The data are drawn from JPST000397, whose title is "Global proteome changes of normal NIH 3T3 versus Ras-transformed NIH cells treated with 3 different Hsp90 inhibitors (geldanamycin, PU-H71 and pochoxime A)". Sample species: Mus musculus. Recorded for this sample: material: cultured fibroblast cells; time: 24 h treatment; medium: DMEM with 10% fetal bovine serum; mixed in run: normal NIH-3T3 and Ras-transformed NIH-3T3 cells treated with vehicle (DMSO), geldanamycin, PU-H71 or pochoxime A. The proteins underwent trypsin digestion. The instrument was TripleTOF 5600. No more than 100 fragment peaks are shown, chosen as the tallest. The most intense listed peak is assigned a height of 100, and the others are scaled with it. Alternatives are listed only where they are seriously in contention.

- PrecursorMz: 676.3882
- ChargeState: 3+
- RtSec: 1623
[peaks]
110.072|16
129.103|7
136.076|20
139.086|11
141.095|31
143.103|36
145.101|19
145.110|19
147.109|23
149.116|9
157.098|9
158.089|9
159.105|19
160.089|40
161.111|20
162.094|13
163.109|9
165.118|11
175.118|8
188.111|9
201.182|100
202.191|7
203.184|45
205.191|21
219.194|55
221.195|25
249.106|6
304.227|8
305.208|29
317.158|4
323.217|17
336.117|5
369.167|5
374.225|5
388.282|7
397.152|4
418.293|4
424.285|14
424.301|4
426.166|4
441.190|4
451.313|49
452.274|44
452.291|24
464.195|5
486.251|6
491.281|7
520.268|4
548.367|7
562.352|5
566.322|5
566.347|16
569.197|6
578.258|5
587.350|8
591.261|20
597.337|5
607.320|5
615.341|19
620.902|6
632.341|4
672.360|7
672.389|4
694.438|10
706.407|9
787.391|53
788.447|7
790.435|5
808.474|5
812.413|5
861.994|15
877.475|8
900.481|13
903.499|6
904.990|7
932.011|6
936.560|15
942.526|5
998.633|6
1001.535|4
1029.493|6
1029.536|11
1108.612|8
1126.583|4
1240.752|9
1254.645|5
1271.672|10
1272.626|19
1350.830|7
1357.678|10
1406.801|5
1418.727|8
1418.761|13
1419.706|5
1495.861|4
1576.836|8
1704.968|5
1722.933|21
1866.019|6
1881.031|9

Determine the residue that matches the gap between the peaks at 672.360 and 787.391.
They sit 115.031 apart, and that matches aspartate (D) (residue mass 115.027).

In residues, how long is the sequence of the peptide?
Number of residues: 9.

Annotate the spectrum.
136.076 is imm(Y) | 305.208 is intact tag | 336.117 is int(YGD) | 424.285 is a1 | 451.313 is y1 | 452.274 is b1 | 566.347 is y2 | 587.350 is a2 | 597.337 is b2-H2O | 615.341 is b2 | 672.360 is b3 | 787.391 is b4 | 788.447 is y8++ | 900.481 is b5 | 998.633 is y3 | 1029.536 is b6 | 1240.752 is y5 | 1576.836 is b8

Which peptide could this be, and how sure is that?
[+304.2054]-FYGDLEK[+304.2054]DK[+304.2054], probability 99%

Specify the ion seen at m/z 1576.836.
m/z 1576.836 is identified as b8, representing the first 8 residues (FYGDLEKD), charge 1+.

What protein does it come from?
Calreticulin (Calr, P14211), residues 56 to 64.

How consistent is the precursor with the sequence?
The m/z calculates to 676.3907, so the error is -3.7 ppm.

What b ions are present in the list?
b1, b2, b3, b4, b5, b6 and b8.